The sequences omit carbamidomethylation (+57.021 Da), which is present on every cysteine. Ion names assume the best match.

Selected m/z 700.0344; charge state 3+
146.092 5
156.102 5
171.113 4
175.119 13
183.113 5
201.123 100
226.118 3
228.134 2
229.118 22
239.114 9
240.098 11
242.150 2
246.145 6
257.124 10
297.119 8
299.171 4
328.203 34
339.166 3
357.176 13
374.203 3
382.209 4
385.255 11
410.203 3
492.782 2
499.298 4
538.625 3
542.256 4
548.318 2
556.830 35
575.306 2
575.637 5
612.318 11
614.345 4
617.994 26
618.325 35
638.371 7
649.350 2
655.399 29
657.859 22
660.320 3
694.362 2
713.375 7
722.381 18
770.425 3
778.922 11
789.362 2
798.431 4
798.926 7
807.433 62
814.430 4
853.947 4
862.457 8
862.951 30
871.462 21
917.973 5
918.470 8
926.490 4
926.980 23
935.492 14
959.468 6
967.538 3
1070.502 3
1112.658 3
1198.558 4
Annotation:
internal GL	171.113
y1	175.119
a2	201.123
b2	229.118
internal IQ	242.150
internal QQ	257.124
internal QGL	299.171
y5++	328.203
b3-H2O	339.166
b3	357.176
y3	385.255
y8++	492.782
b5	542.256
y9-NH3++	548.318
y9++	556.830
y10++	614.345
y5-NH3	638.371
y11-NH3++	649.350
y5	655.399
y11++	657.859
p-NH3+++	694.362
y12-H2O++	713.375
y12++	722.381
y6	770.425
y13++	778.922
y14-H2O++	798.431
y14-NH3++	798.926
y14++	807.433
y15-H2O++	862.457
y15-NH3++	862.951
y15++	871.462
y16-H2O++	926.490
y16-NH3++	926.980
y16++	935.492
y8-NH3	967.538
y9	1112.658
b11-NH3	1198.558
Ranked matches:
- DIQQGLESDKTLDNRPIR | firm
Chemical formula: C87H148N28O32 | Matched intensity: 75% | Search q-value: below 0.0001 | Precursor neutral mass: 2097.081 Da | Order not shown by the fragments: D1-I2, T11-L12, N14-R15, P16-I17

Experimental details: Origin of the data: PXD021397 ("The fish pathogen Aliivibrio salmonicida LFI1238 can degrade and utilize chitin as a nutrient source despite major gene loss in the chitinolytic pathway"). Sampled organism(s): Aliivibrio salmonicida LFI1238. Conditions of this sample: strain: LFI1238; medium: minimal medium with 1% beta-chitin as sole carbon source; time: mid-exponential phase. Proteins were cut into peptides with trypsin. For these measurements the instrument was Q Exactive and fragmentation was done by HCD.